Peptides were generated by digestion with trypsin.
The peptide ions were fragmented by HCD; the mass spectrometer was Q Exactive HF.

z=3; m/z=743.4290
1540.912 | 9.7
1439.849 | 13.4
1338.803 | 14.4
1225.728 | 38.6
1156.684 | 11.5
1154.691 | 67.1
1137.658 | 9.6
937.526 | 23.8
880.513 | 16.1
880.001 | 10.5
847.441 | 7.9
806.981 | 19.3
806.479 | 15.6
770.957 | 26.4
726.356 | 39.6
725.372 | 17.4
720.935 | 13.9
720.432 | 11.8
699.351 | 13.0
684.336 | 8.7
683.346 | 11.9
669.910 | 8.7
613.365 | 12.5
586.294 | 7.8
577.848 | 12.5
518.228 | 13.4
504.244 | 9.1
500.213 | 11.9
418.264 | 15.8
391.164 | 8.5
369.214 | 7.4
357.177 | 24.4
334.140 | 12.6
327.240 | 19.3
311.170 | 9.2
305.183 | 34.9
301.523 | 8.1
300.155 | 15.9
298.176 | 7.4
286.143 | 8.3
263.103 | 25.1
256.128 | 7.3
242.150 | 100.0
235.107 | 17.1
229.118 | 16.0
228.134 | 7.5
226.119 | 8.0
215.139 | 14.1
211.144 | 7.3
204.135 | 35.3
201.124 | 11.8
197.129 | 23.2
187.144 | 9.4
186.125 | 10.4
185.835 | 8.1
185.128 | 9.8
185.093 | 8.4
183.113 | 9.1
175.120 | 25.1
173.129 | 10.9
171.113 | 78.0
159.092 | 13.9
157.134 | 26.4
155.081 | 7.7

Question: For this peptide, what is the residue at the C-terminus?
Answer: Lysine [K].

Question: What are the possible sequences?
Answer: IGAIDFATTIAPGVRDVLLTGK
Estimated confidence: 0.99

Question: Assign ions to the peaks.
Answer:
m/z 155.08: PG internal
m/z 157.13: AI-CO internal
m/z 171.11: b2
m/z 185.13: AI internal
m/z 186.13: y2-H2O
m/z 187.14: TI-CO internal
m/z 197.13: TI-H2O internal
m/z 201.12: y4-NH3^2+
m/z 204.14: y2
m/z 215.14: TI internal
m/z 226.12: APG internal
m/z 229.12: ID internal
m/z 235.11: DF-CO internal
m/z 242.15: b3
m/z 263.10: DF internal
m/z 300.16: AID internal
m/z 305.18: y3
m/z 334.14: DFA internal
m/z 357.18: GAID internal
m/z 418.26: y4
m/z 577.85: y11^2+
m/z 613.37: y12^2+
m/z 669.91: y13^2+
m/z 720.43: y14^2+
m/z 720.94: y14^2+ M+1
m/z 770.96: y15^2+
m/z 806.48: y16^2+
m/z 806.98: y16^2+ M+1
m/z 880.00: y17^2+
m/z 937.53: y18^2+
m/z 1137.66: y11-NH3
m/z 1154.69: y11
m/z 1225.73: y12
m/z 1338.80: y13
m/z 1439.85: y14
m/z 1540.91: y15

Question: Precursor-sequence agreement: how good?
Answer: A theoretical m/z of 743.4265 puts the error at +3.4 ppm.

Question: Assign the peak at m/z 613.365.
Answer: Peak at m/z 613.365, assigned y12^2+: the last 12 residues (APGVRDVLLTGK), charge 2+.

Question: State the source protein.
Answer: AAA family ATPase (OGH68_20025, A0ABY6I9A1), residues 100 to 121.

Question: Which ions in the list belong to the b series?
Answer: b2 and b3.